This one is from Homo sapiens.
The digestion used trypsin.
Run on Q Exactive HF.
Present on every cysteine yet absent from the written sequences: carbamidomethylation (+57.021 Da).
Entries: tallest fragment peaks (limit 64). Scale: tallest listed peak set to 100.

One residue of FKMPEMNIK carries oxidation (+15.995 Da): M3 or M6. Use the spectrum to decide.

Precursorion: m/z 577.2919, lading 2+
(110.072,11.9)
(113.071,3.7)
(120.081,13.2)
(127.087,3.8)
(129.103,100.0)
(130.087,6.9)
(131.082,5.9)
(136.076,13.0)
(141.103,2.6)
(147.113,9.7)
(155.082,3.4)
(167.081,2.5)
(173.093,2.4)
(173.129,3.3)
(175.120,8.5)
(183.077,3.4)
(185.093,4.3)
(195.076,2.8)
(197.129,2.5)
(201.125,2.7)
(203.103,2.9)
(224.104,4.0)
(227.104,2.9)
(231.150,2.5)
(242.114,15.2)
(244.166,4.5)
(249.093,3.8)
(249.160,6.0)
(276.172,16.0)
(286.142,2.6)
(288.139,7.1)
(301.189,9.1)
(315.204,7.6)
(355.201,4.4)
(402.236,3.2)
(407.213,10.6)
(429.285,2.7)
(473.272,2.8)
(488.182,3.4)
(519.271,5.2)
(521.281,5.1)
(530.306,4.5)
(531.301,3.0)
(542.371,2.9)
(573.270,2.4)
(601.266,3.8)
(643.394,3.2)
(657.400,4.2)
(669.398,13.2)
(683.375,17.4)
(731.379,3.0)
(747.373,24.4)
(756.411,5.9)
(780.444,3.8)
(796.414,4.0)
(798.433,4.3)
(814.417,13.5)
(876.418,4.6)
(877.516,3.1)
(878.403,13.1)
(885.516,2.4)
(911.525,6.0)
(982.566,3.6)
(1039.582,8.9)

Placement on M6 fits b3 at 407.213, y4 at 521.281 and y6 at 747.373; placement on M3 does not. The site is M6, and the peptide is written FKMPEM[Oxidation]NIK.

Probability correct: 0.99
Peak assignments: 129.103 (y1-18), 747.373 (y6), 683.375 (y6-64), 276.172 (b2), 814.417 (y7-64), 120.081 (immonium F), 407.213 (b3), 147.113 (y1), 130.087 (y1-17), 521.281 (y4), 601.266 (int PEM[Oxidation]NI), 488.182 (int PEM[Oxidation]N)